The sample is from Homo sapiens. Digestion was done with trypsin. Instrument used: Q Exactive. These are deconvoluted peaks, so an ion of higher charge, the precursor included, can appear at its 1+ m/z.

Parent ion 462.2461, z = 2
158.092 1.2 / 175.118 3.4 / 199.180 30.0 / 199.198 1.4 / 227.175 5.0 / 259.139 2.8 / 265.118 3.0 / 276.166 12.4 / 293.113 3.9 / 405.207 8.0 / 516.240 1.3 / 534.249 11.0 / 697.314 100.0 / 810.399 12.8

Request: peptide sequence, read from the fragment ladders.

From precursor m/z 462.2461 and charge 2+, the neutral mass comes to 922.478 Da.

y series read C-terminus first; origin at water plus a proton (19.018):
y1 175.118: +156.100 = R
y2 276.166: +101.048 = T
y3 405.207: +129.041 = E
y4 534.249: +129.042 = E
y5 697.314: +163.065 = Y
y6 810.399: +113.085 = L/I
Last y -> MH+ (whole peptide): 113.09 = L/I

Peptide matched to the spectrum: LIYEETR, computed mass 922.476 Da. The masses do not tell L from I, so that choice is not read from the ladders.

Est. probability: 99%
Fragment matches: y1-NH3 158.092 | y1 175.118 | a2 199.180 | b2 227.175 | y2-NH3 259.139 | internal-YE-CO 265.118 | y2 276.166 | internal-YE 293.113 | y3 405.207 | y4-H2O 516.240 | y4 534.249 | y5 697.314 | y6 810.399